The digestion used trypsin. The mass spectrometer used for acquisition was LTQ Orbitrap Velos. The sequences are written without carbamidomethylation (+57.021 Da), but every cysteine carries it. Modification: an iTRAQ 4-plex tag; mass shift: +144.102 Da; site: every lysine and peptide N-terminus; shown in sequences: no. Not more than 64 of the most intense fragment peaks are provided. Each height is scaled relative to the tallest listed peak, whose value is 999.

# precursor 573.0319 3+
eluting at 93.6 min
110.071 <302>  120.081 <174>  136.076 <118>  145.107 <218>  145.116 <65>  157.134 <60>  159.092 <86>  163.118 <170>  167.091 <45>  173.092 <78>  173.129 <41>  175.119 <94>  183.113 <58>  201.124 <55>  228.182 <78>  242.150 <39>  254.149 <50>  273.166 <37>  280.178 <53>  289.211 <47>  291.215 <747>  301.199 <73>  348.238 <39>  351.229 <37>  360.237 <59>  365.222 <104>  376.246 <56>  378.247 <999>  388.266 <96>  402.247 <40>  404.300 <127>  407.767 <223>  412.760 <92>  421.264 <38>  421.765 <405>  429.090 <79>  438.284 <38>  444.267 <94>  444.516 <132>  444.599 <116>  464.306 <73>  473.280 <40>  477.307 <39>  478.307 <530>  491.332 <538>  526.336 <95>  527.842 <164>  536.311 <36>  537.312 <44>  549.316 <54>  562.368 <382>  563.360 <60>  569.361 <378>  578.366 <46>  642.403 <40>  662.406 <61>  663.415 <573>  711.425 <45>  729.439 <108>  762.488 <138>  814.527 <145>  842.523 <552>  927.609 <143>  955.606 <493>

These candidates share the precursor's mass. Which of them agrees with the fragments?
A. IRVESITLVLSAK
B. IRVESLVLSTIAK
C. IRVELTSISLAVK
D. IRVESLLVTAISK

Chosen: D (IRVESLLVTAISK).

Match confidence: near certain
Labelled peaks:
whole tag 145.107
internal TA 173.092
internal SL-28 173.129
internal SL-18 183.113
internal SL 201.124
y1 291.215
y2-18 360.237
b5^2 365.222
y2 378.247
y10^3 402.247
b6-18^2 412.760
b6^2 421.765
y7^2 438.284
b7^2 478.307
y3 491.332
b8^2 527.842
y4 562.368
b9-18^2 569.361
b9^2 578.366
b4 642.403
y5 663.415
b5-18 711.425
b5 729.439
y6 762.488
a6 814.527
b6 842.523
a7 927.609
b7 955.606